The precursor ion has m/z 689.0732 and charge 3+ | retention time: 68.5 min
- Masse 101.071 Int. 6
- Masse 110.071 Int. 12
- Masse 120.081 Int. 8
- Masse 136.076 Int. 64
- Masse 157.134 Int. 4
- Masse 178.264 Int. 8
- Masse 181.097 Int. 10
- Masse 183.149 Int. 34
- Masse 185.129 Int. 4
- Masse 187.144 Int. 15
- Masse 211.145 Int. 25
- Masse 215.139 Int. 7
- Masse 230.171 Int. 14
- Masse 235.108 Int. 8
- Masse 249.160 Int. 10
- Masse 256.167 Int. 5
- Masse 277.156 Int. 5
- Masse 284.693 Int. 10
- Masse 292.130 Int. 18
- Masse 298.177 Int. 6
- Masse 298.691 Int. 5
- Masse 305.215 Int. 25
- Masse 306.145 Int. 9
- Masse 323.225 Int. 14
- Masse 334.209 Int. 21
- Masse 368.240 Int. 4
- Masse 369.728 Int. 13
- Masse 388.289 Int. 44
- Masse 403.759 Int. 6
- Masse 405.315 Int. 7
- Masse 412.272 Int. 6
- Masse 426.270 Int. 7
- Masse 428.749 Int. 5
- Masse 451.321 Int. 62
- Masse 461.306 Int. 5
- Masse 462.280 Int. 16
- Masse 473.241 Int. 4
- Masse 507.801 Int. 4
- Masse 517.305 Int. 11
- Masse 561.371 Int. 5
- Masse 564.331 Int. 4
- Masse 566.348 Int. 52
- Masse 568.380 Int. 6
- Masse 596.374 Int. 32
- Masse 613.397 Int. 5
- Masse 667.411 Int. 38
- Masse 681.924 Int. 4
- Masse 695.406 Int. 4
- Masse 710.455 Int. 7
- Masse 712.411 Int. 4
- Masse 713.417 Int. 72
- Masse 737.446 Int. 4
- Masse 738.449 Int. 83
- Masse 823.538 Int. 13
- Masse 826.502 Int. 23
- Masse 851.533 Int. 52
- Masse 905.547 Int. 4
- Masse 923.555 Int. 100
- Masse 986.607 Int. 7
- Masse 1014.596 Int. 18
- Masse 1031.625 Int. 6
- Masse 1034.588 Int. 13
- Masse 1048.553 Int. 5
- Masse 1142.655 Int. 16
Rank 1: K(+304.21)YAALYQPLFDK(+304.21)
Chance of being right: 95%
Could also be: (+304.21)-KYAALYQPLFDK(+304.21) - 5%
Modified residues: a TMTpro tag on K1 and a TMTpro tag on K12
Molecular formula: C87[13C]14H155N17[15N]4O24
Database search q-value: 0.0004
Precursor neutral mass: 2064.198 Da
Stretches of unproven order: K1-Y2
Identified fragments (first sequence): imm Q = 101.071, imm F = 120.081, imm Y = 136.076, internal AL-CO = 157.134, internal PL-CO = 183.149, internal AL = 185.129, internal PL = 211.145, internal YA = 235.108, internal LY-CO = 249.160, internal AAL = 256.167, internal LY = 277.156, internal YQ = 292.130, b2 2+ = 298.691, intact tag = 305.215, internal YAA = 306.145, b3 2+ = 334.209, b4 2+ = 369.728, a1 = 405.315, b5 2+ = 426.270, y1 = 451.321, y5 2+ = 462.280, internal PLFD = 473.241, b6 2+ = 507.801, y6-H2O 2+ = 517.305, y2 = 566.348, a2 = 568.380, b2 = 596.374, b3 = 667.411, y3-H2O = 695.406, a4 = 710.455, y3 = 713.417, b4 = 738.449, a5 = 823.538, y4 = 826.502, b5 = 851.533, y5-H2O = 905.547, y5 = 923.555, a6 = 986.607, b6 = 1014.596, y6-NH3 = 1034.588, b7 = 1142.655

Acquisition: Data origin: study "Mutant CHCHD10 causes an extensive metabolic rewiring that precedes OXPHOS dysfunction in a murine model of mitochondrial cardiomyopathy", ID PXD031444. Sample species: Mus musculus. Experimental condition: material: heart. Digested with trypsin. MS/MS on Orbitrap Fusion Lumos, fragmentation by HCD.